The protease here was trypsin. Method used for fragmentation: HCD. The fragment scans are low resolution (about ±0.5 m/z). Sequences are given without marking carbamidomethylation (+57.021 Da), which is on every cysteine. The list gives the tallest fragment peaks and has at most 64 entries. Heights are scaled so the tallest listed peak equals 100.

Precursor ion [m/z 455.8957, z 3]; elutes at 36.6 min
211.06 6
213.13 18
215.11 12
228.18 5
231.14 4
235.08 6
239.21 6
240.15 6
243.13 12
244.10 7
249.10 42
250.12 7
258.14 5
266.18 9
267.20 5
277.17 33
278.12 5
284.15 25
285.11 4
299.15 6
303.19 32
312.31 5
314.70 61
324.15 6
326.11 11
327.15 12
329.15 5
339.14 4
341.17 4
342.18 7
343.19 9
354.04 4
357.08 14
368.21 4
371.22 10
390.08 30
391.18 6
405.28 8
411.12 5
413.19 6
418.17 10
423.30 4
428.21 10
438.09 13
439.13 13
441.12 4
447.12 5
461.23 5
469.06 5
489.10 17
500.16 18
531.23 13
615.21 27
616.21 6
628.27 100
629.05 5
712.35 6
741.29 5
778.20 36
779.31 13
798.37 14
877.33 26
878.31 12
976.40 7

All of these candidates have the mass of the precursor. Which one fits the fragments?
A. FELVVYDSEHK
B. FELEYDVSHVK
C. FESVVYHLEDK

Option A, FELVVYDSEHK. Looking at matched b and y ions, we get 11 for A, 5 for B and 2 for C.

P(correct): 0.99
Interpreted peaks: 249.10 [a2], 266.18 [y2-H2O], 277.17 [b2], 284.15 [y2], 326.11 [y8(3+)], 390.08 [b3 or y6(2+)], 413.19 [y3], 489.10 [b4 or y8(2+)], 500.16 [y4], 615.21 [y5], 616.21 [y5 13C], 778.20 [y6], 779.31 [y6 13C], 877.33 [y7], 878.31 [y7 13C], 976.40 [y8]